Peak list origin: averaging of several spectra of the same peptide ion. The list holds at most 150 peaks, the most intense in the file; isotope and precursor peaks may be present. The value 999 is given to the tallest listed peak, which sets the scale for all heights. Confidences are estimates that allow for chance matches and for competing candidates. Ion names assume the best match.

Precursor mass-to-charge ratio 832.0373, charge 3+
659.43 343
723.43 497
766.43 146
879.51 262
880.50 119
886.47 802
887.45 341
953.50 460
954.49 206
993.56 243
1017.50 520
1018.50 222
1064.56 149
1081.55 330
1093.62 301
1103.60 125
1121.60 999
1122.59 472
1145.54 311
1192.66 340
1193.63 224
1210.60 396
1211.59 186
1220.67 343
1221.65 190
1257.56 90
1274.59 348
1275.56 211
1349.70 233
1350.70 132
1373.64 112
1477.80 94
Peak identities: y6 723.43, y7 +Y 886.47, y8 +M 1017.50, y9 +Q 1145.54, y10 +E 1274.59, y11 +V 1373.64, b6 766.43, b7 +L 879.51, b8 +N 993.56, b10 +GA 1121.60, b11 +V 1220.67, b12 +E 1349.70, b13 +Q 1477.80, b18^2+ 1081.55, y10-17 1257.56, b10-18 1103.60, b7 13C 880.50, y7 13C 887.45, y8 13C 1018.50, b10 13C 1122.59, b11 13C 1221.65, y10 13C 1275.56, b12 13C 1350.70
Peptide matches:
* EYRDTTLNGAVEQMYNEM(ox)ASR, 0.99
Modified residues: oxidation on M18
Elemental formula: C102H160N30O39S2
Explained intensity: 73%
Backbone bonds with an ion: 10 of 20

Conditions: The biological source of the sample is Zea mays. Fragmented by HCD. MS2 resolution: low (0.5 m/z tolerance).